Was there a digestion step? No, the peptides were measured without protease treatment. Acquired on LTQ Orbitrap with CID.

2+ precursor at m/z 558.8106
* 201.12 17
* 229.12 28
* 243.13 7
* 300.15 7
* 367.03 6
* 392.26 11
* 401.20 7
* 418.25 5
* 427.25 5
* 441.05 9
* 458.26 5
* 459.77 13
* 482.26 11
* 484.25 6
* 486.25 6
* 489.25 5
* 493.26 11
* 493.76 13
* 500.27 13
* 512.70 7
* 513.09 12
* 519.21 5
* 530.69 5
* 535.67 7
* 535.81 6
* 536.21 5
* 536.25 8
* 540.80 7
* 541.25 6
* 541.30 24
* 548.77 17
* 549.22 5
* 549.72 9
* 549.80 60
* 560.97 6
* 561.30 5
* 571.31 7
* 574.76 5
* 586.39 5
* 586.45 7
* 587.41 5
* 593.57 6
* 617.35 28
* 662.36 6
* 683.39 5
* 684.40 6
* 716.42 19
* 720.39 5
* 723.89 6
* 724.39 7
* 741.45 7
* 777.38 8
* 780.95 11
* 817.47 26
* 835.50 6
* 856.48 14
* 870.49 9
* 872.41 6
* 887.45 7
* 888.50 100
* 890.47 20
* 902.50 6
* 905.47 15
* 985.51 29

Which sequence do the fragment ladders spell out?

The neutral mass of the precursor (m/z 558.8106, 2+) is 1115.607 Da.

y fragments, read from the C-terminus, starting with one water and one proton (19.018):
y(n) 489.25: +470.23 = a gap (residues unknown)
y(n) 617.35: +128.10 = K
y(n) 716.42: +99.07 = V
y(n) 817.47: +101.05 = T
y(n) 888.50: +71.03 = A
Going from the last y ion to the whole peptide (MH+): 228.11 = a gap that fits D + L/I, or E + V (order open)

The b ladder begins at 1.007 (a proton) and is read from the N-terminus:
b2 229.12: +228.11 = a gap that fits D + L/I, or E + V, or M + P (order open)
b3 300.15: +71.03 = A
b4 401.20: +101.05 = T
b5 500.27: +99.07 = V
b7 741.45: +241.18 = a gap that fits K + L/I (order open)
b8 856.48: +115.03 = D
b9 985.51: +129.03 = E
MH+ - H2O - last b ion: 113.09 = L/I

Between the cleavages of b 741.45 and y 489.25, by the precursor mass: 113.08 = L/I

The steps fix (228.11 Da)ATVKLDEL, where a mass stands for residues that they leave open. L is written for L/I.

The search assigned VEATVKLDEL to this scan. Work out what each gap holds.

The gap of 228.11 is VE, calculated 228.111.
Its calculated mass is 1115.607 Da, and the precursor gives 1115.607.

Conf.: 99%
Fragment assignments:
mz,ion
489.25,y4
617.35,y5 +K
716.42,y6 +V
817.47,y7 +T
888.50,y8 +A
229.12,b2 +VE
300.15,b3 +A
401.20,b4 +T
500.27,b5 +V
741.45,b7 +KL
856.48,b8 +D
985.51,b9 +E
493.26,b9++
243.13,y2-H2O
870.49,y8-H2O
482.26,b5-H2O
201.12,a2
549.80,parent-H2O++
486.25,internal KLDE
493.76,b9++ isotope